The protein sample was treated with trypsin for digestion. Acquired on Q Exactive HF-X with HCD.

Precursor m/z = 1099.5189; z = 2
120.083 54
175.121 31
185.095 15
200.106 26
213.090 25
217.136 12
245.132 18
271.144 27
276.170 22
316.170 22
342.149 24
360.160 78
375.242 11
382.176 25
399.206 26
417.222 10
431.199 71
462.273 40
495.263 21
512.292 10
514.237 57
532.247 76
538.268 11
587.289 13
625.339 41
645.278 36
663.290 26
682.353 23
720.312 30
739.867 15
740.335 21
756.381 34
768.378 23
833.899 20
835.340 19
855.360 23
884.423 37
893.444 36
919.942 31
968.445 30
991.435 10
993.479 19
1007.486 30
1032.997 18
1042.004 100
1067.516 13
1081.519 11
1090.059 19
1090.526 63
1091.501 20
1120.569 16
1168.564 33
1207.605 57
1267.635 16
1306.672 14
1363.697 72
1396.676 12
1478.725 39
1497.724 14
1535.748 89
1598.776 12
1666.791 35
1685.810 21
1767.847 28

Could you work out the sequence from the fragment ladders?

The precursor has m/z 1099.5189 and charge 2+, which gives a neutral mass of 2197.023 Da.

Reading the y ions from the C-terminus, with water plus a proton (19.018) as the start:
y1 175.121: +156.103 = R
y2 276.170: +101.049 = T
y3 375.242: +99.072 = V
y4 462.273: +87.031 = S
y5 625.339: +163.066 = Y
y6 756.381: +131.042 = M
y7 893.444: +137.063 = H
y8 1007.486: +114.042 = N
y9 1120.569: +113.083 = L/I
y10 1207.605: +87.036 = S
y11 1306.672: +99.067 = V
y12 1363.697: +57.025 = G
y13 1478.725: +115.028 = a gap consistent with D
y14 1535.748: +57.023 = G
y15 1666.791: +131.043 = M
y16 1767.847: +101.056 = T
The gap from the last y ion to the whole peptide (MH+) is 430.18, which corresponds to a gap, not read here

b ladder (N-terminus first), start = proton (1.007):
b2 213.090: +212.083 = a gap that may be D + P (this step gives no order)
b3 360.160: +147.070 = F
b4 431.199: +71.039 = A
b5 532.247: +101.048 = T
b6 663.290: +131.043 = M
b7 720.312: +57.022 = G
b8 835.340: +115.028 = a gap consistent with D
b(n) 991.435: +156.095 = a gap that may be R, or G + V (this step gives no order)

What the steps support is [212.083]FATMG[115.028]GVSLNHMYSVTR; they leave the rest open. Leu and Ile weigh the same, so both are written L.

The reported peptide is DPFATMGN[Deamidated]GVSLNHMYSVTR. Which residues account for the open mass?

The gap of 212.083 is DP, calculated 212.080.
The gap of 115.028 is N[Deamidated], calculated 115.027.
Peptide mass: 2196.993 Da (calculated).

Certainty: firm, 99%
Peak identities: y19²⁺ = 1042.004, y14 = 1535.748, b3 = 360.160, b5 = 532.247, y12 = 1363.697, b4 = 431.199, b5-H2O = 514.237, y10 = 1207.605, Imm-F = 120.083, y5 = 625.339, y4 = 462.273, y13 = 1478.725, y16²⁺ = 884.423, y7 = 893.444, b6-H2O = 645.278, y15 = 1666.791, y6 = 756.381, y17²⁺ = 919.942, y1 = 175.121, b7 = 720.312, y8 = 1007.486, y16 = 1767.847, b6 = 663.290, b2 = 213.090, b3-H2O = 342.149, y14²⁺ = 768.378, y12²⁺ = 682.353, y2 = 276.170, int(PFA) = 316.170, y15²⁺ = 833.899, y18²⁺ = 993.479, b8 = 835.340, int(PF) = 245.132, y19-H2O²⁺ = 1032.997, y9 = 1120.569, a2 = 185.095, y13²⁺ = 739.867, y11 = 1306.672, int(PF-CO) = 217.136, y3 = 375.242, int(PFAT) = 417.222, b10 = 991.435